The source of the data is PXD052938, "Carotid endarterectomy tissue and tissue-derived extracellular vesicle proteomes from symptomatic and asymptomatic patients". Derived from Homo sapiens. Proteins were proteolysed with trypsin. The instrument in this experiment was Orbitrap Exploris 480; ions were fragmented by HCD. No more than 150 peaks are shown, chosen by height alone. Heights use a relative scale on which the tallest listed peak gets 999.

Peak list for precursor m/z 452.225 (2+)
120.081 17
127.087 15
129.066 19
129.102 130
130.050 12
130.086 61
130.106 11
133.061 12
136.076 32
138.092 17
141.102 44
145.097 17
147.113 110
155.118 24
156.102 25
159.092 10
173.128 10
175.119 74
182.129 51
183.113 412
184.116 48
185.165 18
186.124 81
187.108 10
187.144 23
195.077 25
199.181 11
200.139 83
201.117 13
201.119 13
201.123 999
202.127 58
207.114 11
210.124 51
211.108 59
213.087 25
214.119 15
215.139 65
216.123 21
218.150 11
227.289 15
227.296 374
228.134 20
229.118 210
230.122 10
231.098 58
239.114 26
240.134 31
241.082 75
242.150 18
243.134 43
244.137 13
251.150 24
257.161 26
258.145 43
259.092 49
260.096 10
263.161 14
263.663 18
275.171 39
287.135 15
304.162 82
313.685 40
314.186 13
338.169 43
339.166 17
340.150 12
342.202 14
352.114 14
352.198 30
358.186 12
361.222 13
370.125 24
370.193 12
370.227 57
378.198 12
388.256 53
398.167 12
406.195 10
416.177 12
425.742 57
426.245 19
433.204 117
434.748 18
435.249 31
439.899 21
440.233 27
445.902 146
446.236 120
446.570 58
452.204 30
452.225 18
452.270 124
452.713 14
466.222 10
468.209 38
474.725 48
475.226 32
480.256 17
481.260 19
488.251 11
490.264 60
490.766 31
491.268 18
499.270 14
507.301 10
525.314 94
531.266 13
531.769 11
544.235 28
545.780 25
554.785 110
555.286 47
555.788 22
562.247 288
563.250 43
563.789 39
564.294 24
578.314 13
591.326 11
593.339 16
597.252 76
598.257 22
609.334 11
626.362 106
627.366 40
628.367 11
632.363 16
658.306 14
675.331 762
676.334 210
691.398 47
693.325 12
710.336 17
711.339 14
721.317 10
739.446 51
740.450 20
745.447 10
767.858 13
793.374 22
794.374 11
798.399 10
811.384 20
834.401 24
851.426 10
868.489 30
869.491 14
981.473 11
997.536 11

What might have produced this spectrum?
EVLEEER
Est. probability: 98%
Next best: n/a

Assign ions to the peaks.
* 175.119 = y1
* 304.162 = y2
* 433.204 = y3
* 562.247 = y4
* 675.331 = y5
* 338.169 = y5^2
* 229.118 = b2
* 342.202 = b3
* 287.135 = y2-NH3
* 416.177 = y3-NH3
* 544.235 = y4-H2O
* 658.306 = y5-NH3
* 211.108 = b2-H2O
* 201.123 = a2
* 452.225 = precursor^2
* 215.139 = int. LE-CO
* 231.098 = int. EE-CO
* 241.082 = int. EE-H2O
* 243.134 = int. LE
* 259.092 = int. EE
* 202.127 = a2 13C
* 230.122 = b2 13C
* 244.137 = int. LE 13C
* 260.096 = int. EE 13C
* 563.250 = y4 13C
* 676.334 = y5 13C
Probably co-isolated: QVEEELTHLQK, 3+, precursor 451.90. Ions: y1 147.113, b2 228.134, y2 275.171, y3 388.256, y4 525.314, y5 626.362, y6 739.446, y7 868.489, y8 997.536